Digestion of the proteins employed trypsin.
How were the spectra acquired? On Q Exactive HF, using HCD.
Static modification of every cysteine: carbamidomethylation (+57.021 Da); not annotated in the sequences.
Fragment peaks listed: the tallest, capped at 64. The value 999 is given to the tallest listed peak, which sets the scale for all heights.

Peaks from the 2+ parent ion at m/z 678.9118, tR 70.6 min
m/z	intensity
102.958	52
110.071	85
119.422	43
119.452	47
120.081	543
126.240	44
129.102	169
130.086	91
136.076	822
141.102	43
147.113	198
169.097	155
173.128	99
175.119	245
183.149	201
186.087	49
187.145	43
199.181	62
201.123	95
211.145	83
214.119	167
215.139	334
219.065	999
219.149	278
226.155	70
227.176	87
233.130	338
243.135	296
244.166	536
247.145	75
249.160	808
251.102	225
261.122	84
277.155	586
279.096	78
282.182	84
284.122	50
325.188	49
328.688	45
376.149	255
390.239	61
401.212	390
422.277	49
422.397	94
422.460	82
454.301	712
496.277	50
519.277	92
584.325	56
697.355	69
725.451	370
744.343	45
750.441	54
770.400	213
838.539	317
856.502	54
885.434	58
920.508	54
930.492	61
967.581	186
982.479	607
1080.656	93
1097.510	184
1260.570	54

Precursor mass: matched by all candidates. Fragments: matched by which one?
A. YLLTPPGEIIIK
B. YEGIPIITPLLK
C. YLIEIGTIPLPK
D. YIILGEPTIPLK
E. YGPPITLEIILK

Choose C, YLIEIGTIPLPK.

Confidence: 99%
Assignments:
129.10	y(1)-H2O
130.09	y(1)-NH3
136.08	immonium Y
147.11	y(1)
226.16	y(2)-H2O
244.17	y(2)
249.16	a(2)
277.16	b(2)
390.24	b(3)
454.30	y(4)
519.28	b(4)
725.45	y(7)
838.54	y(8)
967.58	y(9)
1080.66	y(10)